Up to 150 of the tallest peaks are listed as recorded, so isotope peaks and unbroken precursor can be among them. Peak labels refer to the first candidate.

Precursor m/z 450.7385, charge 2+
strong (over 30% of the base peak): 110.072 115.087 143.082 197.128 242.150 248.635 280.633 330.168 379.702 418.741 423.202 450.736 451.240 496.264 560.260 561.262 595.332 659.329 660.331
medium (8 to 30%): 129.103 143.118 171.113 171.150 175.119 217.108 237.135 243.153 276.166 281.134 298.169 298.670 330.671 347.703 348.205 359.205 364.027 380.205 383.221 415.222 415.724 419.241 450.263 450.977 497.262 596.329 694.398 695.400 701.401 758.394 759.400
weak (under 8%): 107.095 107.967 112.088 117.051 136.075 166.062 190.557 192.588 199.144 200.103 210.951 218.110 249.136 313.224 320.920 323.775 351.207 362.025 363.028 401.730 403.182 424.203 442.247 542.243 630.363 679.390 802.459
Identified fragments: 175.119: y1 +R, 276.166: y2 +T, 423.202: y3 +M(ox), 560.260: y4 +H, 280.633: y4++, 659.329: y5 +V, 330.168: y5++, 758.394: y6 +V, 379.702: y6++, 415.222: y7++ +A, 143.082: b2 +AA, 242.150: b3 +V, 359.205: y3-CH4SO, 496.264: y4-CH4SO, 248.635: y4-CH4SO++, 595.332: y5-CH4SO, 298.169: y5-CH4SO++, 694.398: y6-CH4SO, 347.703: y6-CH4SO++, 383.221: y7-CH4SO++, 115.087: a2, 418.741: prec-CH4SO++, 450.736: prec++, 143.118: AV-CO internal, 171.113: AV internal, 171.150: VV-CO internal, 199.144: VV internal, 237.135: VH internal, 110.072: imm H, 112.088: imm R-NH3, 243.153: b3 isotope, 249.136: y4-CH4SO++ isotope, 281.134: y4++ isotope, 298.670: y5-CH4SO++ isotope, 330.671: y5++ isotope, 348.205: y6-CH4SO++ isotope, 380.205: y6++ isotope, 415.724: y7++ isotope, 419.241: prec-CH4SO++ isotope, 424.203: y3 isotope, 451.240: prec++ isotope, 561.262: y4 isotope, 660.331: y5 isotope, 695.400: y6-CH4SO isotope, 759.400: y6 isotope
Assignment: AAVVHM(ox)TR
ID confidence: very high
Chemical formula: C37H65N13O11S | Theoretical neutral mass: 899.4647 Da | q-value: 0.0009 | Protein: NADH(P)-binding family protein (C7S16_0364, A0AAW9CZ94) | Protein positions: 170-177 | Organism: Burkholderia thailandensis | Residues the ladder does not order: none

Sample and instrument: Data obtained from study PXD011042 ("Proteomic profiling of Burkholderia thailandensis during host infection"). Species listed for the study: Homo sapiens and Burkholderia thailandensis. The sample: extract: total lysate (input); fraction: gel band 9. The digest was prepared with trypsin. Data were collected on Q Exactive.